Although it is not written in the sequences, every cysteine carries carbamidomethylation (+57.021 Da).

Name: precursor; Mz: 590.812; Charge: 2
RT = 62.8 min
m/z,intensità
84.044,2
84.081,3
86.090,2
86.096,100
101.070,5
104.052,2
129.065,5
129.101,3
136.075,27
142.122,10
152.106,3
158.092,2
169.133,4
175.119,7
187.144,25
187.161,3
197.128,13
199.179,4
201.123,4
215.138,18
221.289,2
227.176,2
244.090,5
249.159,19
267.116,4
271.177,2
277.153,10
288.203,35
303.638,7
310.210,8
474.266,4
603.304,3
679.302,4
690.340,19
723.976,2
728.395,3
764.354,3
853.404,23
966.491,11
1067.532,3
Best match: LTIYSEADLR, confident
Formula: C52H85N13O18
Matched intensity: 81%
Protein match: Pericentriolar material 1 protein (PCM1, Q15154)
Residues: 1973-1982
Observed mass: 1179.609 Da
Matched peaks: 86.096 = Imm-L/I, 288.203 = y2, 136.075 = Imm-Y, 187.144 = a2, 853.404 = y7, 249.159 = internal-IY-CO, 690.340 = y6, 215.138 = b2, 197.128 = b2-H2O, 966.491 = y8, 277.153 = internal-IY, 310.210 = b3-H2O, 175.119 = y1, 474.266 = y4, 603.304 = y5, 1067.532 = y9, 158.092 = y1-NH3, 271.177 = y2-NH3, 84.044 = Imm-E-H2O

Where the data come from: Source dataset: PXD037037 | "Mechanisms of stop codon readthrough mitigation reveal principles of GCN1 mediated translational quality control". The study covers Caenorhabditis elegans and Homo sapiens. Cleavage enzyme: trypsin. MS2 spectra: HCD, acquired on Q Exactive HF.